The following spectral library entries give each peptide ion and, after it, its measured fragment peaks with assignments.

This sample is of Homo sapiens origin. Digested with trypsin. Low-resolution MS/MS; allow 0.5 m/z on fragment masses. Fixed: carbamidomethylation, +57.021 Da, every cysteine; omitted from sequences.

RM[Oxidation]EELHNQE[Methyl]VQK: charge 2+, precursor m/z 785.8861
[
- 257.40=1
- 495.79=2
- 499.34=1
- 513.82=1
- 527.62=2 b8++
- 562.17=1 b4
- 578.60=2
- 599.41=7 b9++
- 600.08=2
- 611.32=2
- 617.03=3
- 626.17=2
- 648.79=5 b10++
- 680.98=6
- 689.90=4
- 699.00=4 y11-H2O++
- 713.04=18 b11++
- 721.92=7
- 745.57=16
- 753.95=100
- 754.55=51
- 762.86=5
- 768.60=6
- 776.96=20 precursor-H2O++
- 812.41=4 b6
- 862.34=2
- 910.31=1
- 990.48=1
- 1009.84=3
- 1054.52=1
- 1097.80=2
- 1133.46=2
- 1197.35=3 b9
- 1232.73=5
- 1233.73=1
- 1296.31=4 b10
- 1297.16=1 b10 isotope
- 1326.16=2
]
Chance of being right: 90%